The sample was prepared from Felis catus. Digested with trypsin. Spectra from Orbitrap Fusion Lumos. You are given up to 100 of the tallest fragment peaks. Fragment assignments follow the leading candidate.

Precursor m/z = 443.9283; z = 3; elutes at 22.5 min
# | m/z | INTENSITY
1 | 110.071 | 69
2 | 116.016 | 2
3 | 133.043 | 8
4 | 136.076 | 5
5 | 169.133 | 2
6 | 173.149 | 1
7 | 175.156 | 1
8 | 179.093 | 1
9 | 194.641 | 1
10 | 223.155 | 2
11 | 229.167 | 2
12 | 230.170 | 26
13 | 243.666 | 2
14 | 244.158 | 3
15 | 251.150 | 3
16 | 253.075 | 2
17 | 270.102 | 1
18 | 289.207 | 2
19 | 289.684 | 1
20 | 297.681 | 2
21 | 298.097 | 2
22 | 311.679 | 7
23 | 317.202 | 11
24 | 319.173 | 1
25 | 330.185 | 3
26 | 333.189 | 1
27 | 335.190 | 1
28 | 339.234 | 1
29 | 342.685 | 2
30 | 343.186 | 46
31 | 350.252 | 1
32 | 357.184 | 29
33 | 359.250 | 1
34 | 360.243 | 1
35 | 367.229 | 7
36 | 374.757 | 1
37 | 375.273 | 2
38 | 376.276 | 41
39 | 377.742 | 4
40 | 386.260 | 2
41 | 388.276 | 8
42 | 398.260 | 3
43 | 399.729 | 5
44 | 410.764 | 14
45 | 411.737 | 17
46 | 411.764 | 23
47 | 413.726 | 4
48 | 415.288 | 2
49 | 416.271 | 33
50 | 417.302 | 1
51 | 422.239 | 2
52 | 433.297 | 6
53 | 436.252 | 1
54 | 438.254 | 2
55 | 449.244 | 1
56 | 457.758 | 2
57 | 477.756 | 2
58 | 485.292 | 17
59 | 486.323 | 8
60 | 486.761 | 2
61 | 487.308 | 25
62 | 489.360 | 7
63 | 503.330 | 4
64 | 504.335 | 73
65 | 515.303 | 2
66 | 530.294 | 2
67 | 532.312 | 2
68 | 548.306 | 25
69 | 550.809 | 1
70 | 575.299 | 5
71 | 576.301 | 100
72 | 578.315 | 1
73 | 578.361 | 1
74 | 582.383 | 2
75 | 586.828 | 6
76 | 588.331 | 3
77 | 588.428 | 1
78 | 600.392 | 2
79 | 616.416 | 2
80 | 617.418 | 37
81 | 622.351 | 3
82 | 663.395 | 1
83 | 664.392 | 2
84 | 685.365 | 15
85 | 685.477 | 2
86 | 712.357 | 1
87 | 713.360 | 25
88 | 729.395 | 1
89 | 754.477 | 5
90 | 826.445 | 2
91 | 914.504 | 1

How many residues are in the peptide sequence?
Peptide length = 7 residues.

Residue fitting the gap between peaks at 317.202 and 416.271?
Spacing 99.069 -> valine (V), residue mass 99.068.

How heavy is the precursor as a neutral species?
1328.763 Da, i.e. (m/z − 1.00728) × 3.

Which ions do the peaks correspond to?
376.276: y(1)+ +K(tmt) | 504.335: y(2)+ +Q | 617.418: y(3)+ +L | 754.477: y(4)+ +H | 377.742: y(4)++ | 914.504: y(5)+ +C(cam) | 457.758: y(5)++ | 317.202: b(1)+ +(tmt)-S | 416.271: b(2)+ +V | 576.301: b(3)+ +C(cam) | 713.360: b(4)+ +H | 357.184: b(4)++ | 826.445: b(5)+ +L | 413.726: b(5)++ | 477.756: b(6)++ +Q | 359.250: y(1)-NH3+ | 486.323: y(2)-H2O+ | 487.308: y(2)-NH3+ | 244.158: y(2)-NH3++ | 600.392: y(3)-NH3+ | 449.244: y(5)-NH3++ | 398.260: b(2)-H2O+ | 289.207: a(1)+ | 388.276: a(2)+ | 548.306: a(3)+ | 685.365: a(4)+ | 438.254: parent-NH3+++ | 223.155: int(HL-CO) | 251.150: int(HL) | 270.102: int(C(cam)H-CO) | 298.097: int(C(cam)H) | 110.071: imm H | 133.043: imm C(cam) | 230.170: cleaved tag

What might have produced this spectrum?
{"(tmt)-SVC(cam)HLQK(tmt)": 0.99}